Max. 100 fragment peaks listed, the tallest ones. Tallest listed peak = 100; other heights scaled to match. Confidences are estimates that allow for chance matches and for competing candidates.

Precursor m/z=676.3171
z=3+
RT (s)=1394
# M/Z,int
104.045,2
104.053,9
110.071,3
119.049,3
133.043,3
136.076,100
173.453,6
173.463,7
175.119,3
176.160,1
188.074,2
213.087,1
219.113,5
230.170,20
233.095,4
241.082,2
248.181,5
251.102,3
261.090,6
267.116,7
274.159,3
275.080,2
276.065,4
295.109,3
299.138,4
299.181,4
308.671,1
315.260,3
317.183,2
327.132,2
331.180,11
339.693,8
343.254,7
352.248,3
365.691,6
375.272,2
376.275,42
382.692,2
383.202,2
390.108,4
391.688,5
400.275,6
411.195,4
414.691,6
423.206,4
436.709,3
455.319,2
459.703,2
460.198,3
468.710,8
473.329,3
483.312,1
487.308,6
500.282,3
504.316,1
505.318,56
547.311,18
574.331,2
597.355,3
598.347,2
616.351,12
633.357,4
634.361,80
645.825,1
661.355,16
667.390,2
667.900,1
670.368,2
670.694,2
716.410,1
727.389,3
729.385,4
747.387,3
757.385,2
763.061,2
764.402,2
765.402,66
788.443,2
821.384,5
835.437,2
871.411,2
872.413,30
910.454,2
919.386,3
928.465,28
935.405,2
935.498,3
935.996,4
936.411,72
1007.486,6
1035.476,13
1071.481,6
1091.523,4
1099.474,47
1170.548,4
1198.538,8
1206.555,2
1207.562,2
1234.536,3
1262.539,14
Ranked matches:
#1 [TMT6plex]-IGM[Oxidation]NC[Carbamidomethyl]DYYMEEK[TMT6plex] | high, 99%
Formula: C81[13C]8H137N17[15N]2O28S3 | Calculated mass: 2025.9252 Da | Bond coverage: 11 of 11 | Measured neutral mass: 2025.929 Da | Order not fixed by the main ion series: none
Assignments:
104.053,imm(M)
133.043,imm(C(cam))
136.076,imm(Y)
230.170,tag ion
233.095,internal ME-28
261.090,internal ME
267.116,internal YM-28
275.080,internal NC[Carbamidomethyl]
276.065,internal C[Carbamidomethyl]D
295.109,internal YM
299.138,internal YY-28
315.260,a1
327.132,internal YY
343.254,b1
376.275,y1
383.202,y4(2+)
390.108,internal NC[Carbamidomethyl]D
400.275,b2
483.312,b3-64
487.308,y2-18
505.318,y2
547.311,b3
597.355,b4-64
616.351,y3-18
633.357,a4
634.361,y3
661.355,b4
747.387,y4-18
757.385,b5-64
765.402,y4
821.384,b5
872.413,b6-64
910.454,y5-18
919.386,b6-17
928.465,y5
936.411,b6
1035.476,b7-64
1071.481,a7
1091.523,y6
1099.474,b7
1198.538,b8-64
1206.555,y7
1207.562,y7 13C
1234.536,a8
1262.539,b8

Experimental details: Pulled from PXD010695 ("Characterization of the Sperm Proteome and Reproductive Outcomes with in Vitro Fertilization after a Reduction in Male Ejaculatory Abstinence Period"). Organism of origin: Homo sapiens. Sample conditions: material: sperm from semen; clinical group: normal. Peptides were produced with trypsin as the protease. Run on Orbitrap Fusion, fragmented with HCD.